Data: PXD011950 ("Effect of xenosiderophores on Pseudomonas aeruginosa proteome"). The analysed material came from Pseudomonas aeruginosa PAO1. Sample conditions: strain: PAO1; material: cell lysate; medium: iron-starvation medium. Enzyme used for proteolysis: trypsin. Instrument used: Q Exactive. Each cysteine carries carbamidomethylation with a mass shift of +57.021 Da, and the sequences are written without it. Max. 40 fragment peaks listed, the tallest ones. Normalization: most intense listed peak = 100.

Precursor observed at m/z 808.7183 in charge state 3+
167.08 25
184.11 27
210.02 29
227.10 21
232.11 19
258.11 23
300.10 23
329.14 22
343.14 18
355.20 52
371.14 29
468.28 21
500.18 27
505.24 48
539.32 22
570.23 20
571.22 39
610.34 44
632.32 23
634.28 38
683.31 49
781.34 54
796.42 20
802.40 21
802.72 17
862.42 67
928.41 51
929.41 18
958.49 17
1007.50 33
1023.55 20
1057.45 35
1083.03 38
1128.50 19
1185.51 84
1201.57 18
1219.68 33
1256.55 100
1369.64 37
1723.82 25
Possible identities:
1. QMGAEALPEKIAGAEFFEGEGSR, probability 0.99
Elemental formula: C105H162N28O36S
Calculated monoisotopic mass: 2423.1427 Da
Error: -4.0 ppm
Bonds covered: 11 of 22
Protein match: Outer membrane assembly lipoprotein YfiO (PA5441, Q9HTC5)
Location: 128-150
Protein's organism: Pseudomonas aeruginosa
Neutral mass: 2423.133 Da
Interpreted peaks:
1256.55  y12
1185.51  y11
862.42  y16++
781.34  y7
355.20  int. PEK
928.41  y8
683.31  b7-H2O
505.24  y5
571.22  b6-NH3
634.28  y6
1083.03  y21++
1369.64  y13
1057.45  y9
371.14  b4-NH3
500.18  b5-NH3
1723.82  y16
258.11  int. GAE
300.10  b3-NH3
329.14  int. GAEA
539.32  int. PEKIA
468.28  int. LPEK
227.10  int. PE
570.23  b6-H2O
1128.50  y10
232.11  a2
802.72  p-H2O+++